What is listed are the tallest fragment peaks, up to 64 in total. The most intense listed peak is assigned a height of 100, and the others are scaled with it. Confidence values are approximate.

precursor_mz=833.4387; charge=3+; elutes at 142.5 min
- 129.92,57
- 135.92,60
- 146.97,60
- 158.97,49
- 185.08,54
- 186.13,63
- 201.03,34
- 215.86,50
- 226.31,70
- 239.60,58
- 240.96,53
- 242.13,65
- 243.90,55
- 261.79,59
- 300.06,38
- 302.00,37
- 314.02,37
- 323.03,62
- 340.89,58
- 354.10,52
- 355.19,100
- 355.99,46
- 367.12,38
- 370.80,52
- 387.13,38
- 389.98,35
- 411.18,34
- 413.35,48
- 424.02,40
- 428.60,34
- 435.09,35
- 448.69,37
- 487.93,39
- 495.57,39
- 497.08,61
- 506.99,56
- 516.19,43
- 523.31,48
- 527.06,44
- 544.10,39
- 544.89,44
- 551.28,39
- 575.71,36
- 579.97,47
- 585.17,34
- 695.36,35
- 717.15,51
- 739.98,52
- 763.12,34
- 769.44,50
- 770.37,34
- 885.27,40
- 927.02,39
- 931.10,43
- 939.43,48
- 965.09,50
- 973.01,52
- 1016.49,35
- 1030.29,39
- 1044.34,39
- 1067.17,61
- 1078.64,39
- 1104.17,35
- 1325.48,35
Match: QLLLSADSGAEAALQAELAEIQEK
Match probability: 90%
Modified residues: none
Chemical formula: C107H180N28O40
Error: +1.2 ppm
Matched intensity: 14%
Cleavages seen: 8 of 23
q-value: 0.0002
Protein: Nesprin-1 (SYNE1, Q8NF91)
Protein positions: 7630-7653
Protein's organism: Homo sapiens
Residues whose order the peaks leave open: Q1-L2, S5-G9, A10-Q15, A16-L18, E20-E23
Annotated peaks:
| m/z | ion |
|---|---|
| 355.19 | b3+ |
| 242.13 | b2+ |
| 146.97 | y1+ |
| 717.15 | y6+ |
| 885.27 | b9+ |
| 927.02 | b19++ |
| 1030.29 | y9+ |
| 1016.49 | y20++ |

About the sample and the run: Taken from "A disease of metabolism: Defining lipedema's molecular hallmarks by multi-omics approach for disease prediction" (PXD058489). The sample material stems from Homo sapiens. Sample details: run type: fraction series; material: subcutaneous adipose tissue; fraction: gel slice 1. Protease: trypsin. MS used: Orbitrap Fusion Lumos. Fragment m/z values are accurate only to about 0.5.